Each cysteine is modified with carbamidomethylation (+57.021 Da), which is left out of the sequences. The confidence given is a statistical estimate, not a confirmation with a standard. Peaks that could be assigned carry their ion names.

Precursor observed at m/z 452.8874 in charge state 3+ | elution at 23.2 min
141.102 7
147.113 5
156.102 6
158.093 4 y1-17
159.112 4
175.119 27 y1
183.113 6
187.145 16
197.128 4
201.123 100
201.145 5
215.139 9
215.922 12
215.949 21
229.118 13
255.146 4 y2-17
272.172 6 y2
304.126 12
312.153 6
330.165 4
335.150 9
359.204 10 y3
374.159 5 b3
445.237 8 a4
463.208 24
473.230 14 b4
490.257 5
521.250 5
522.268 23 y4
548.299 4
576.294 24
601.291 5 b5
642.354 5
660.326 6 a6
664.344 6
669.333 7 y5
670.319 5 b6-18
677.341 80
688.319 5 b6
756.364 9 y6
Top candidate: RCGVQSFYSPR, near certain, 99%
Elemental formula: C58H89N19O17S; Calculated mass: 1355.6405 Da; Error: -0.1 ppm; Intensity explained: 26%; Bond coverage: 8 of 10; Protein match: Centromere protein V (CENPV, G3N1U1); Position in protein: 196-206; Species: Bos taurus; Measured neutral mass: 1355.640 Da

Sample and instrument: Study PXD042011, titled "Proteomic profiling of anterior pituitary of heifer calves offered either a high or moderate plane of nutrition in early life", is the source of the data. Sample origin: Bos taurus. Frozen pituitary tissue was bead-homogenised and the protein extracted, then digested with the PreOmics iST kit. Label-free LC-MS/MS used an M-Class UPLC coupled to a Q Exactive HF-X in random order. Proteins were quantified with MaxQuant. Proteolytic enzyme: trypsin. Fragmentation | HCD.